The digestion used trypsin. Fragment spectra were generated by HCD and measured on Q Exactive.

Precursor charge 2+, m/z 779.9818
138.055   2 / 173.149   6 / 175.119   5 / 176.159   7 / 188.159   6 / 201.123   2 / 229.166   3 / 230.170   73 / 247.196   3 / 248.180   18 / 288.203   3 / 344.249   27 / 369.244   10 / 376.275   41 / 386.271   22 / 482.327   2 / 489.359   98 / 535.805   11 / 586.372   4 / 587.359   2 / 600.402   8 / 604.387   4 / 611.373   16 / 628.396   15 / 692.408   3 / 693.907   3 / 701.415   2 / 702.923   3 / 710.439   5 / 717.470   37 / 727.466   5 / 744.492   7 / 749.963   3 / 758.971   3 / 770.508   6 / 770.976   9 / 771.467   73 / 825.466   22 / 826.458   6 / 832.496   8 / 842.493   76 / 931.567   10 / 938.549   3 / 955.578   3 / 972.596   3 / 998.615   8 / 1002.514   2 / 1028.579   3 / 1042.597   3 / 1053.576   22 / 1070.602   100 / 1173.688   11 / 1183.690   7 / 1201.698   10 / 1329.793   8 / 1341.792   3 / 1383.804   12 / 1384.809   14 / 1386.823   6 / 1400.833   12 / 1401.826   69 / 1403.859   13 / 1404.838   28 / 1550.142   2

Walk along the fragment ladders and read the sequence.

Precursor at m/z 779.9818 and 2+, hence neutral mass 1557.949 Da.

y series, C-terminal residue first, counted from water plus a proton (19.018):
y1 376.275: +357.257 = K(+229.16)
y2 489.359: +113.084 = L/I
y3 604.387: +115.028 = D
y4 717.470: +113.083 = L/I
y5 832.496: +115.026 = D
y6 931.567: +99.071 = V
y8 1173.688: +242.121 = tentatively E + L/I, or N + Q, order unknown
End of the y ladder to MH+: 385.27 = R with the terminal +229.16

b series, reading in from the N-terminus, initial value a proton (1.007):
b1 386.271: +385.264 = R with the terminal +229.16
b3 628.396: +242.125 = tentatively E + L/I, order unknown
b4 727.466: +99.070 = V
b5 842.493: +115.027 = D
b6 955.578: +113.085 = L/I
b7 1070.602: +115.024 = D
b8 1183.690: +113.088 = L/I
The whole peptide (MH+ - H2O) lies 357.26 above the last b ion, matching K(+229.16)

Combined: (+229.16)-R[242.125]VDLDLK(+229.16). These steps give only the mass of each gap. Read L as L or I.

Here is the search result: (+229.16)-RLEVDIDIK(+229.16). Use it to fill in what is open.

LE weighs 242.127, for the gap of 242.125.
Peptide mass: 1557.950 Da (calculated).

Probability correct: 99%
Assigned peaks: {"230.170": "tag ion", "376.275": "y1", "386.271": "b1", "482.327": "b2-NH3", "489.359": "y2", "535.805": "b7^2+", "586.372": "y3-H2O", "600.402": "a3", "604.387": "y3", "611.373": "b3-NH3", "628.396": "b3", "710.439": "b4-NH3", "717.470": "y4", "727.466": "b4", "770.976": "precursor-H2O^2+", "771.467": "precursor-NH3^2+", "825.466": "b5-NH3", "832.496": "y5", "842.493": "b5", "931.567": "y6", "938.549": "b6-NH3", "955.578": "b6", "1042.597": "y7-H2O", "1053.576": "b7-NH3", "1070.602": "b7", "1173.688": "y8", "1183.690": "b8"}